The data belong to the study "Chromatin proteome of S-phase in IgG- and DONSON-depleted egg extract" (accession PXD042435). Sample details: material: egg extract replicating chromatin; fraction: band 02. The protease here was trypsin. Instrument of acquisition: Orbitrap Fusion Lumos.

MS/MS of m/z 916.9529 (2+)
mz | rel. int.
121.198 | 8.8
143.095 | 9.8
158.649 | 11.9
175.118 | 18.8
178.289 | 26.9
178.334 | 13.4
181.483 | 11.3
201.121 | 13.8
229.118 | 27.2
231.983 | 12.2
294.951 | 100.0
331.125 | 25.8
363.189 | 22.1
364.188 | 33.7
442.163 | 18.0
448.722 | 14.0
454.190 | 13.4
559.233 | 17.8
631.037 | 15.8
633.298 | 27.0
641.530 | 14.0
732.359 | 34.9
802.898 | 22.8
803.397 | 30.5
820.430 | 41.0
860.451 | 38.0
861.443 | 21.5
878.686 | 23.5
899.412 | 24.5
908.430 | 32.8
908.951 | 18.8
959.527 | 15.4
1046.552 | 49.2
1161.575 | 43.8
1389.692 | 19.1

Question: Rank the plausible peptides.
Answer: VESQDIDSVKVENQSR (0.99)

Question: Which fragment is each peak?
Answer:
1046.552 y_9
1161.575 y_10
860.451 y_7
732.359 y_6
908.430 prec-NH3^2
803.397 y_14^2 13C
229.118 b_2
633.298 y_5
331.125 internal-SQD
802.898 y_14^2
1389.692 y_12
175.118 y_1
559.233 b_5
959.527 y_8
201.121 a_2